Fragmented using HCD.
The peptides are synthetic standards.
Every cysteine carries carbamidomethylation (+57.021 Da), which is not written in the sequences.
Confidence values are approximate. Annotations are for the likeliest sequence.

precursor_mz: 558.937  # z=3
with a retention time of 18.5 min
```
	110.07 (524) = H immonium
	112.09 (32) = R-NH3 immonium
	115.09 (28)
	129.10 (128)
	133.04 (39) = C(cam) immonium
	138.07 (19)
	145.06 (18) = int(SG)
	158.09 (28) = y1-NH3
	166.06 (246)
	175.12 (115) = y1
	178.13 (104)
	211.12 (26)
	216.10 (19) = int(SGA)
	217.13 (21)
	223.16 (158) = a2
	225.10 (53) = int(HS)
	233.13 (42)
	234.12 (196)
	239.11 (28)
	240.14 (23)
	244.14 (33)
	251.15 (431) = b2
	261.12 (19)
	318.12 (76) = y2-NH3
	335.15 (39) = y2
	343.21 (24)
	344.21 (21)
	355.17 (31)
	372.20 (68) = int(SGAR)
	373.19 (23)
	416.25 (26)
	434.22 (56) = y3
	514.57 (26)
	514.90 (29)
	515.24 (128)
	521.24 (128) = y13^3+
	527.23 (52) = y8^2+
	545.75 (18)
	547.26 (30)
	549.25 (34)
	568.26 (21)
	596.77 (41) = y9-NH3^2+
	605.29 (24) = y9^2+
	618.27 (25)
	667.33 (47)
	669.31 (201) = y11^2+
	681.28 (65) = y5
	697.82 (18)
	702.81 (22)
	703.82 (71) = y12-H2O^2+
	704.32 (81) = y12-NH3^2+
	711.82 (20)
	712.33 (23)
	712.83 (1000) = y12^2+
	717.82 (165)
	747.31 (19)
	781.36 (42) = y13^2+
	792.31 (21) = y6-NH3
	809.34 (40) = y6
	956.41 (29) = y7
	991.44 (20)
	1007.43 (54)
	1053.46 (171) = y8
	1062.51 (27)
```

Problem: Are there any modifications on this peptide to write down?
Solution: Modifications to report: none.

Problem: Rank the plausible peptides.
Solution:
1) LHSGARPFQCSVCR | 0.99